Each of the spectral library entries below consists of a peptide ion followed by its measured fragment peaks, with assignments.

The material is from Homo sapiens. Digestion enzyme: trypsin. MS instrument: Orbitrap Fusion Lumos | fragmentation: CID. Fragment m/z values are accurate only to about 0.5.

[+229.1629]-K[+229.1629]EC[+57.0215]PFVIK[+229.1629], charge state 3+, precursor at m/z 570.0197
344.63 14
358.81 31 b2 2+
376.28 41 y1
421.83 9
424.83 31
438.80 51 b3 2+
487.32 13 b4 2+
489.43 48 y2
490.43 9 y2 M+1
503.30 22
532.46 10
538.55 10
541.17 17
543.27 72
545.94 16
546.93 34
548.52 13
549.94 11
552.02 19 b5-H2O 2+
553.52 11
554.52 18
555.56 13
558.04 40
559.05 11
560.98 71 b5 2+
564.09 16 prec-H2O 3+
588.49 24 y3
589.38 22
596.49 16
610.35 55 b6 2+
666.88 20 b7 2+
704.48 13
735.51 11 y4
739.82 12
767.20 10
775.78 100
776.79 60
777.61 31
832.59 32 y5
992.61 9 y6
ID confidence: almost certain, 99%

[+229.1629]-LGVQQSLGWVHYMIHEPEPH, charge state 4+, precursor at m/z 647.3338
253.14 13 y2
322.46 7
413.04 24
421.95 12
469.48 9
479.31 11 y4
499.40 25 b3
500.36 9 b3 M+1
516.43 7
544.92 8 y13 3+
582.64 9 y14 3+
599.02 10
605.07 19
611.41 17
627.43 22 b4
628.48 9 b4 M+1
635.72 8
638.86 13
666.48 9
694.77 10 y11 2+
695.53 8
703.82 37 b16 3+
737.99 8
773.51 12
779.23 100 b18 3+ or y12-H2O 2+
788.15 19 y12 2+
790.98 10
811.58 12
814.65 11
816.74 83 y13 2+
817.48 24
824.57 9 b6-H2O
873.24 25 y14 2+
873.99 9
907.37 11
916.74 32 y15 2+
917.59 10
921.86 10 b14 2+
972.60 24
980.88 11
ID confidence: almost certain, 99%

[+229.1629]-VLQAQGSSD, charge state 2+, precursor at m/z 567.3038
203.21 4 y2-H2O
221.18 14 y2
230.26 2
272.21 5
308.21 3 y3
329.33 12 b1
347.22 9 y4-H2O
365.23 16 y4
385.40 6
401.58 4
413.89 24
434.83 2
442.41 12 b2
443.36 5 b2 M+1
448.36 13
457.43 18
459.41 2
469.36 2
475.28 2 y5-H2O
477.98 6
483.00 12
486.95 4
491.89 86
493.24 16 y5
500.89 14
528.27 2
540.27 2
540.91 5
542.49 3 a3
546.30 4 y6-H2O
549.43 100
558.41 63 prec-H2O 2+
641.47 23 b4
692.38 6 y7
769.60 52 b5
771.67 2
805.47 5 y8
826.60 21 b6
895.55 2 b7-H2O
913.65 41 b7
ID confidence: almost certain, 99%